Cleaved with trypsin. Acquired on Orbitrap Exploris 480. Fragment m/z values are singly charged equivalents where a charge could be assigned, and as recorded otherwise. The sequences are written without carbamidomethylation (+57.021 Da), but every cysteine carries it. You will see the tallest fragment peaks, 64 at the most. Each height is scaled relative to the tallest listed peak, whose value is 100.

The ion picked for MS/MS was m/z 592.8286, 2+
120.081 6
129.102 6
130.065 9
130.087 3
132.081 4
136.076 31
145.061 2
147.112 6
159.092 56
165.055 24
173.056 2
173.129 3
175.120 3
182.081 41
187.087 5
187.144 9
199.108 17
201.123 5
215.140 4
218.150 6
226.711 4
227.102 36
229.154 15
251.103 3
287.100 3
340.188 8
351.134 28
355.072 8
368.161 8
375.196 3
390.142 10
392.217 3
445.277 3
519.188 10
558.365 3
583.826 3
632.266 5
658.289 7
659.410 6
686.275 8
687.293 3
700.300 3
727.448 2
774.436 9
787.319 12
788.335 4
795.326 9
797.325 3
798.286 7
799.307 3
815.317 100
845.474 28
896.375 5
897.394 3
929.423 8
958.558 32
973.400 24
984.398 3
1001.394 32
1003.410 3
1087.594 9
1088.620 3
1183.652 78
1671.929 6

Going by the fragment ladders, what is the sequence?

Precursor m/z = 592.8286, charge = 2+, neutral mass = 1183.643 Da.

Start at 19.018 (water plus a proton) and follow the y series from the C-terminus:
y1 147.112: +128.094 = K
y2 218.150: +71.038 = A
y? 445.277: +227.127 = a gap that could be A + R, or L/I + N, or Q + V
y? 558.365: +113.088 = L/I
y? 659.410: +101.045 = T
y? 774.436: +115.026 = D
y? 845.474: +71.038 = A
y? 958.558: +113.084 = L/I
y? 1087.594: +129.036 = E
What is left from the last y ion to MH+: 97.06 = P

In the b series, reading runs from the N-terminus and begins at a proton (1.007):
b2 227.102: +226.095 = a gap that could be E + P
b3 340.188: +113.086 = L/I

The steps fix PELADTL(227.127 Da)AK, where a mass stands for residues that they leave open. Mass does not tell L from I, so L stands for either.

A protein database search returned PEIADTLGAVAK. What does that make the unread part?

The gap of 227.127 is GAV, calculated 227.127.
Calculated mass 1183.645 Da; observed 1183.643 Da.

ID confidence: 99%
Peaks accounted for: b2 at 227.102, y10 at 958.558, y9 at 845.474, a2 at 199.108, y8 at 774.436, y11 at 1087.594, b3 at 340.188, y1-H2O at 129.102, y7 at 659.410, y2 at 218.150, y1 at 147.112, y2-NH3 at 201.123, precursor-H2O++ at 583.826, y1-NH3 at 130.087, y6 at 558.365, y5 at 445.277